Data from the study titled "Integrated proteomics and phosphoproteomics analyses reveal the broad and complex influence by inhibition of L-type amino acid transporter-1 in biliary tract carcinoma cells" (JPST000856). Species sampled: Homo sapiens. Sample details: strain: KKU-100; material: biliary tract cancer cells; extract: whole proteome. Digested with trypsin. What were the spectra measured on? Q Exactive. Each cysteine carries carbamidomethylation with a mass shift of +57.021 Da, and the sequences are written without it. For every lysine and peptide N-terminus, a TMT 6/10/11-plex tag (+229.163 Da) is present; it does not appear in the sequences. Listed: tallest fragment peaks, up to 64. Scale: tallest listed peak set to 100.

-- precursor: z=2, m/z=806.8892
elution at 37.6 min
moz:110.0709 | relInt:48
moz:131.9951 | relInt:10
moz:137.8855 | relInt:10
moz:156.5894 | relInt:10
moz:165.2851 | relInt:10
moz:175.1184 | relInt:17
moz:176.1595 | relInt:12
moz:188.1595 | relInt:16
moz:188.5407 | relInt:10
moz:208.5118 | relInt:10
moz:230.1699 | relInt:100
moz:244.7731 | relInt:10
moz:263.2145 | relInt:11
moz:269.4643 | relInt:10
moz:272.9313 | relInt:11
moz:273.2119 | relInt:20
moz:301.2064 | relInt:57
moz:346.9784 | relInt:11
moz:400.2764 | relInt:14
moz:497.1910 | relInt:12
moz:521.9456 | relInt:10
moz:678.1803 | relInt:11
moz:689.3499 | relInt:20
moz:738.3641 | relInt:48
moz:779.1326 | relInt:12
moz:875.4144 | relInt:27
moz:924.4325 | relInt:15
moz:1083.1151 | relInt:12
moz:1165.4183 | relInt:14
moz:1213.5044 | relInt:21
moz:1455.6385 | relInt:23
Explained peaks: 175.1184 y1; 738.3641 y7; 924.4325 y9; 1213.5044 y11; 301.2064 b1; 400.2764 b2; 689.3499 b4; 875.4144 b6; 273.2119 a1; 110.0709 immonium H; 230.1699 cleaved tag
ID: AVCEADQSHGGPR, 0.90
Mods: only the fixed ones
Error: +0.7 ppm
Intensity explained: 62%
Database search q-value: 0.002
Measured neutral mass: 1611.764 Da
Stretches of unproven order: C3-E4, A5-D6, Q7-P12